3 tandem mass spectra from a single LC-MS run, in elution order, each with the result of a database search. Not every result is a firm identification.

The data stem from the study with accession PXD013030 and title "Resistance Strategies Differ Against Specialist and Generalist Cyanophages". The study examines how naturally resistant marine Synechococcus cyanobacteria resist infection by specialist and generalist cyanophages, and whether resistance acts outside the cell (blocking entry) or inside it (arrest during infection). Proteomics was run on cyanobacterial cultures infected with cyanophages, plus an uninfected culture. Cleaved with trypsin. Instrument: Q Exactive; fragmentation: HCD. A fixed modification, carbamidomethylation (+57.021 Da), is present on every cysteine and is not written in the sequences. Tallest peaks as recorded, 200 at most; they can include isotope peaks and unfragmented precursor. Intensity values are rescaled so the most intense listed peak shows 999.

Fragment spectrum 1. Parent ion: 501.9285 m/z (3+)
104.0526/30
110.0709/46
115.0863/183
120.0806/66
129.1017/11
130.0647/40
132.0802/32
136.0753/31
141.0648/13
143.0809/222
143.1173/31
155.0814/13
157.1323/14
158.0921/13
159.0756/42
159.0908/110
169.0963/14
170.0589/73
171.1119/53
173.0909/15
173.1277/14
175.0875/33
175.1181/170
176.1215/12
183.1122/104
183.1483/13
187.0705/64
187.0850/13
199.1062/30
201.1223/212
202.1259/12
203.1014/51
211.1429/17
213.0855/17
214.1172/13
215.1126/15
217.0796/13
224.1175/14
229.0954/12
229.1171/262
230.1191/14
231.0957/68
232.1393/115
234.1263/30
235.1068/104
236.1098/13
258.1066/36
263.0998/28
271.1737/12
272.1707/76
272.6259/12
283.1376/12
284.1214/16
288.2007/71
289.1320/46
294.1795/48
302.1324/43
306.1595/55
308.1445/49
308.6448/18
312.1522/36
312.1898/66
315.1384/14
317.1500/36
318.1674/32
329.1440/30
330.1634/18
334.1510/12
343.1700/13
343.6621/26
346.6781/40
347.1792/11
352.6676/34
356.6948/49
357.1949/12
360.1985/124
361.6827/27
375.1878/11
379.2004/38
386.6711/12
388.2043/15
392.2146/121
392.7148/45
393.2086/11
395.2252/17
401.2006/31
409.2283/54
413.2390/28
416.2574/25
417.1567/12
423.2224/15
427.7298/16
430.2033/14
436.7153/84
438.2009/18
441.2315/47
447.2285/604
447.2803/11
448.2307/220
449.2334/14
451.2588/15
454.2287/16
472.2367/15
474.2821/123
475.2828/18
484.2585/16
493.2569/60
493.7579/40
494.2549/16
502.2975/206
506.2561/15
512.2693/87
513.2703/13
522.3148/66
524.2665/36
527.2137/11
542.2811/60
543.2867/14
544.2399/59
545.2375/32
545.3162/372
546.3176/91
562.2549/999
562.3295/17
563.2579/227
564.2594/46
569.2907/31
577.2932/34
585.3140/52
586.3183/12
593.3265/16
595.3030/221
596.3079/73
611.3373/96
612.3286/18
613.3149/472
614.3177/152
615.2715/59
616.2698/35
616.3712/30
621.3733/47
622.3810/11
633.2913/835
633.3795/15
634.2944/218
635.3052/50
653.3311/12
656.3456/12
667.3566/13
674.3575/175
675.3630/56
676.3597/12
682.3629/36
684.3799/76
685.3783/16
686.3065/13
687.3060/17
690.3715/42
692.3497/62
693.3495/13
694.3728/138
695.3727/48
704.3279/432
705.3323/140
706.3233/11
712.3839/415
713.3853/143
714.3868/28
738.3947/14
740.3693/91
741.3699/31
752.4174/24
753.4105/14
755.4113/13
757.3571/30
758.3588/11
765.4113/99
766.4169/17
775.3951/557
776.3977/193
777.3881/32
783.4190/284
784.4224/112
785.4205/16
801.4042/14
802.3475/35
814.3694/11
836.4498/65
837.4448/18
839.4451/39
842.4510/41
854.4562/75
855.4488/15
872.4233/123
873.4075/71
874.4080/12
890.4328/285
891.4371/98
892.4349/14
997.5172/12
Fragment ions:
| m/z | ion |
|---|---|
| 175.12 | y1 |
| 272.17 | y2 |
| 409.23 | y3 |
| 522.31 | y4 |
| 621.37 | y5 |
| 752.42 | y6 |
| 839.45 | y7 |
| 997.52 | y9 |
| 585.31 | y11²⁺ |
| 334.15 | b2 |
| 158.09 | y1-NH3 |
| 306.16 | a2 |
| 104.05 | imm(M) |
| 110.07 | imm(H) |
| 120.08 | imm(F) |
| 159.09 | imm(W) |
| 176.12 | y1 13C |
| 622.38 | y5 13C |
Likeliest peptide: WFATGTSMVLHPR at M+1
Confidence in the match: 65%

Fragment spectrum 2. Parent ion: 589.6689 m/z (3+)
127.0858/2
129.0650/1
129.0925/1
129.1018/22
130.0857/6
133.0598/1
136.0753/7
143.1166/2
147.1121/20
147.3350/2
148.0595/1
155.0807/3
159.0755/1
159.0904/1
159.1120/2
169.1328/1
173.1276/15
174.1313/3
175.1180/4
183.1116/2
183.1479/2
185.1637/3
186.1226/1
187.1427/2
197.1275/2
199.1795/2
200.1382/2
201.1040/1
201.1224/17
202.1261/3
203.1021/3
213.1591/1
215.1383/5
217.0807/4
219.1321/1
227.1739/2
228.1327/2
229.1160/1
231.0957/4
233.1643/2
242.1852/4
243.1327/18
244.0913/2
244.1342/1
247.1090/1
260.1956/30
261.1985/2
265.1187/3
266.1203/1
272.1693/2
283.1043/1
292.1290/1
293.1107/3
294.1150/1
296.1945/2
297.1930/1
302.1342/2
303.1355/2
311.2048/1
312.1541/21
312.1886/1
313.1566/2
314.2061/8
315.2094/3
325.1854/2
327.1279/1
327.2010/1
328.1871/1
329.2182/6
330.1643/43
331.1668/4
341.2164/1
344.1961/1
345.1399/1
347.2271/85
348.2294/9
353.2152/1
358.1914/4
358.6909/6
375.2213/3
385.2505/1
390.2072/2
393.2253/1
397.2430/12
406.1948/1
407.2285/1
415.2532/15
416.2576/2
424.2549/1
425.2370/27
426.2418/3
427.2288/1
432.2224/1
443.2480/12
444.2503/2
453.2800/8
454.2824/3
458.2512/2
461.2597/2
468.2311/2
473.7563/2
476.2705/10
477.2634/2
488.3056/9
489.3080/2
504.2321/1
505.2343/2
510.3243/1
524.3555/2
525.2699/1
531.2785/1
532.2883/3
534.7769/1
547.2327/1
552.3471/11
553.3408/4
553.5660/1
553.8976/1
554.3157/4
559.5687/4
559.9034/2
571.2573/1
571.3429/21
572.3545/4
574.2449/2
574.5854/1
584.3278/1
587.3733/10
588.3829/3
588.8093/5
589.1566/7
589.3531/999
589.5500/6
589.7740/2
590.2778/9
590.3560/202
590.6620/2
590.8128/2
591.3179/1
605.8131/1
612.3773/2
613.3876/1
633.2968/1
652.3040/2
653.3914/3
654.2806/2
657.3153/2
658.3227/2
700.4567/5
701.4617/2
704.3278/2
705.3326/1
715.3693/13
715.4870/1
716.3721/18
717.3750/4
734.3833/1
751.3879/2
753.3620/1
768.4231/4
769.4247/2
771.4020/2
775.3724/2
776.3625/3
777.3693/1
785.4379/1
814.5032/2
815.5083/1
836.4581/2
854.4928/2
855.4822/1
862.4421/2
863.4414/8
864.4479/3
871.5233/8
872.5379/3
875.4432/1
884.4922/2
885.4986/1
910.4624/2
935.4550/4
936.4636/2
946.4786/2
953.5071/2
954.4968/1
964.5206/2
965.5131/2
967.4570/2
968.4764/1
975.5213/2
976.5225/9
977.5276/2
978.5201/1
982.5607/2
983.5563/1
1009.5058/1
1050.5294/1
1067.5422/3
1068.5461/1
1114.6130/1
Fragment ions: none
Likeliest peptide: unidentified

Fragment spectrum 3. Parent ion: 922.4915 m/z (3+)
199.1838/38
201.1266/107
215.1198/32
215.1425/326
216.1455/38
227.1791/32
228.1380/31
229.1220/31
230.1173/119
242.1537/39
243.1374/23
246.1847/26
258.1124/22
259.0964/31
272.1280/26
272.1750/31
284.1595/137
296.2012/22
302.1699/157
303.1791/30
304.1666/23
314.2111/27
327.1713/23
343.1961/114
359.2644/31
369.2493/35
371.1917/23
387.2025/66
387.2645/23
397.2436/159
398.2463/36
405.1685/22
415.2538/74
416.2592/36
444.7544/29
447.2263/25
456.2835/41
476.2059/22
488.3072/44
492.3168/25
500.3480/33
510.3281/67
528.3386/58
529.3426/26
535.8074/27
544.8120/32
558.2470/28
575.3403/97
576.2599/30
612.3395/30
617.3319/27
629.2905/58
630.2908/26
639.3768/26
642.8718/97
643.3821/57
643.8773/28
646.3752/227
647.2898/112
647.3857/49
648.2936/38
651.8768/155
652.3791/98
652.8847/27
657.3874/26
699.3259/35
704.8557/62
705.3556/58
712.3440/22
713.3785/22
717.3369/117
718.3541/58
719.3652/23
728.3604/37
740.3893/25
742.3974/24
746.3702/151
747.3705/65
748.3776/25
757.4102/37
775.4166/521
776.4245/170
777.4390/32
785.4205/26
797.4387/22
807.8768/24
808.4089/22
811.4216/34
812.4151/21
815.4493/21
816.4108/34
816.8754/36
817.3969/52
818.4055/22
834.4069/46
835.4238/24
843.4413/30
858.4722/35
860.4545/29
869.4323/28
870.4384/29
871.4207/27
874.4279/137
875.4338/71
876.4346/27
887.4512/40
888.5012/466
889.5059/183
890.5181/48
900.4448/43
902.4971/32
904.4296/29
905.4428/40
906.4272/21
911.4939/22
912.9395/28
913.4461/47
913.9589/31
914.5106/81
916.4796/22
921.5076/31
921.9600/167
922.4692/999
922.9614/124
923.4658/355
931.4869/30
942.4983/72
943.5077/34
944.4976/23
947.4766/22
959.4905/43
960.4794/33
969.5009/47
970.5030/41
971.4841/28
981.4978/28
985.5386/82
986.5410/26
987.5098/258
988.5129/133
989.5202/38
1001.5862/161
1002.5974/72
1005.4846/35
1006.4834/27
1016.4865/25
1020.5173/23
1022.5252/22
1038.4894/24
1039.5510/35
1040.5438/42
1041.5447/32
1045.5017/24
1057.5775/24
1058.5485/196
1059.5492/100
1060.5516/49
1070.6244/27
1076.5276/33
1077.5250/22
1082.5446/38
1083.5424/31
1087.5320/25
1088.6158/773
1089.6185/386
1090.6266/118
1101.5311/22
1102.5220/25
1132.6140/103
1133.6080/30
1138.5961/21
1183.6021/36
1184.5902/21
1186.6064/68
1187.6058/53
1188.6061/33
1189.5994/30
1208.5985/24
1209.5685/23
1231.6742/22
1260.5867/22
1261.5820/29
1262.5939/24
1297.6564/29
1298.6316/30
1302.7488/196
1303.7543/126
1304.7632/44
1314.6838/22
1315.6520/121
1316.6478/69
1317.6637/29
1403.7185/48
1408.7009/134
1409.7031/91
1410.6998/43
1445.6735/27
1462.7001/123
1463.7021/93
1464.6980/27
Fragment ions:
| m/z | ion |
|---|---|
| 359.26 | y3 |
| 488.31 | y4 |
| 575.34 | y5 |
| 646.38 | y6 |
| 775.42 | y7 |
| 888.50 | y8 |
| 444.75 | y8²⁺ |
| 1001.59 | y9 |
| 1088.62 | y10 |
| 544.81 | y10²⁺ |
| 1302.75 | y12 |
| 651.88 | y12²⁺ |
| 1005.48 | b9 |
| 757.41 | y7-H2O |
| 535.81 | y10-H2O²⁺ |
| 642.87 | y12-H2O²⁺ |
| 284.16 | internal TLS-H2O |
| 302.17 | internal TLS |
| 415.25 | internal TLSL |
| 416.26 | internal TLSL 13C |
| 652.38 | y12²⁺ 13C |
| 652.88 | y12²⁺ 13C2 |
| 776.42 | y7 13C |
| 889.51 | y8 13C |
| 1002.60 | y9 13C |
| 1006.48 | b9 13C |
| 1089.62 | y10 13C |
| 1090.63 | y10 13C2 |
| 1303.75 | y12 13C |
| 1304.76 | y12 13C2 |
Likeliest peptide: M[Oxidation]SAKTDEILESLKTLSLLEASELVK at M+1
Confidence in the match: 90%
Modifications: oxidation on M1
Explained intensity: 33%
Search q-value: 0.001
Order not shown by the fragments: M1-L9, E10-K13, T14-L15, L23-K25